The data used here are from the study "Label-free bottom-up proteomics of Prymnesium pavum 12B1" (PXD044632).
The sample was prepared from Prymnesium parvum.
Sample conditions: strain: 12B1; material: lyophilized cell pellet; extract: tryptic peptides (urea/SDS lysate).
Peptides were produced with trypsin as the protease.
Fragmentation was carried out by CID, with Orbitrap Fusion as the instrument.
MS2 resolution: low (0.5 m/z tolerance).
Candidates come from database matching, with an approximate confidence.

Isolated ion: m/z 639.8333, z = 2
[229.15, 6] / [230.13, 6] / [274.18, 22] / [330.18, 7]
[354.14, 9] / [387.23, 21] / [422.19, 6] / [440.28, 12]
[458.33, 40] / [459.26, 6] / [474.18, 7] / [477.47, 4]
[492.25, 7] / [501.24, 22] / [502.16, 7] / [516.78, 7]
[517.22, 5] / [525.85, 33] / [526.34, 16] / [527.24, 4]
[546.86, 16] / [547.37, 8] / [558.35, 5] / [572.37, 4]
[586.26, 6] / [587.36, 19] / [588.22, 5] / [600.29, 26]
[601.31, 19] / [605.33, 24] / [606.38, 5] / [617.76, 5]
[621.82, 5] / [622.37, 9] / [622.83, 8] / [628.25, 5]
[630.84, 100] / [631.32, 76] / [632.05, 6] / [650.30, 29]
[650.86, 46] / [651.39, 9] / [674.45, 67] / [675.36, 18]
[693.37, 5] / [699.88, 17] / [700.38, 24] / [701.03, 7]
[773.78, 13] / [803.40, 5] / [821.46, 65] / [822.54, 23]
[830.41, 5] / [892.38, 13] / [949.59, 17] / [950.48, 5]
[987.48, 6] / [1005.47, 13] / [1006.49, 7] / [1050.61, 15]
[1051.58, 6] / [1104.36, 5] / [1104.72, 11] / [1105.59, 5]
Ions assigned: {"274.18": "y2 +VR", "387.23": "y3 +I", "458.33": "y4 +A", "674.45": "y6 +SE", "821.46": "y7 +F", "949.59": "y8 +Q", "1050.61": "y9 +T", "525.85": "y9++", "229.15": "b2 +ID", "330.18": "b3 +T", "605.33": "b5 +QF", "892.38": "b8 +SEA", "1005.47": "b9 +I", "1104.72": "b10 +V", "987.48": "b9-H2O", "440.28": "b4-H2O or y4-H2O", "587.36": "y5 or b5-H2O", "630.84": "prec-H2O++", "459.26": "y4 13C", "606.38": "b5 13C", "822.54": "y7 13C", "950.48": "y8 13C", "1006.49": "b9 13C", "1051.58": "y9 13C", "1105.59": "b10 13C"}
Candidate peptides:
1. IDTQFSEAIVR: high
Mods: none
Calculated mass: 1277.6616 Da
Intensity explained: 53%
Cleavages seen: 8 of 10
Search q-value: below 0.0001
Species: Prymnesium parvum
Precursor neutral mass: 1277.652 Da